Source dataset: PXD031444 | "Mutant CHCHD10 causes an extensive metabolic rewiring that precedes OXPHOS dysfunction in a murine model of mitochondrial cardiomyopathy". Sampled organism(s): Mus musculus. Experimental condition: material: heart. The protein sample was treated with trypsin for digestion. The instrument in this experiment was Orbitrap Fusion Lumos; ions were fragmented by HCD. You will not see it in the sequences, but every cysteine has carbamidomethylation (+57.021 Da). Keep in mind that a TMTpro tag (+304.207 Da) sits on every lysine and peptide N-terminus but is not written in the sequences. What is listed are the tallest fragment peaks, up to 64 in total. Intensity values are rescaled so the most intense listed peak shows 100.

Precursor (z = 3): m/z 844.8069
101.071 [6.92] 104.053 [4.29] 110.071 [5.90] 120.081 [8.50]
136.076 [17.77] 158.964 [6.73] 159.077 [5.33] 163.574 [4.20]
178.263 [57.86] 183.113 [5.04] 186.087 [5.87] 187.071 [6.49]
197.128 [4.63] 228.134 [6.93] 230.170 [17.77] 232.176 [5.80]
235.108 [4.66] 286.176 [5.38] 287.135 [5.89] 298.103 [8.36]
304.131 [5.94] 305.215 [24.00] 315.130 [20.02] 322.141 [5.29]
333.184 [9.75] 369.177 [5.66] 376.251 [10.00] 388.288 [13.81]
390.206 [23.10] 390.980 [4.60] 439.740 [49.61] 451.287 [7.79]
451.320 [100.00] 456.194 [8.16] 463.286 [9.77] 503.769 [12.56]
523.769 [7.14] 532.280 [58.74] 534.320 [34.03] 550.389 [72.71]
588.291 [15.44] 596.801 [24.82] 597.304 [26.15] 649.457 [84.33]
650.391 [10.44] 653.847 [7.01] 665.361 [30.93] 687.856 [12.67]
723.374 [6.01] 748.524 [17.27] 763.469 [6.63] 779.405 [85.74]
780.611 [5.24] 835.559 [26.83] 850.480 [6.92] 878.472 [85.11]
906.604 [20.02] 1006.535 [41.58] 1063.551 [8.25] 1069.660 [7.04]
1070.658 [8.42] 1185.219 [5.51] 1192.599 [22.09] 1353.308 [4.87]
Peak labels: y1 451.320, y2 550.389, y3 649.457, y4 748.524, y5 835.559, y6 906.604, y7 1069.660, b1 376.251, b2 463.286, b3 534.320, b4 665.361, b5 779.405, b6 878.472, b7 1006.535, b8 1063.551, b9 1192.599, a6 850.480, SA internal 159.077, QG internal 186.087, GE internal 187.071, VQ internal 228.134, AY internal 235.108, SVV internal 286.176, SAY-H2O internal 304.131, QGE internal 315.130, SAY internal 322.141, imm. Q 101.071, imm. M 104.053, imm. Y 136.076, cleaved tag 305.215, y7 M+1 1070.658
Peptide candidates:
#1 ASAMNVQGELSAYASVVVK, 0.99
Molecular formula: C99[13C]14H188N24[15N]4O34S
Calculated mass: 2531.3915 Da
Precursor mass error: +2.9 ppm
Matched intensity: 63%
Backbone bonds with an ion: 16 of 18
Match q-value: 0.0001
Protein: Myomesin-1 (Myom1, Q62234)
Protein's organism: Mus musculus
Observed mass: 2531.399 Da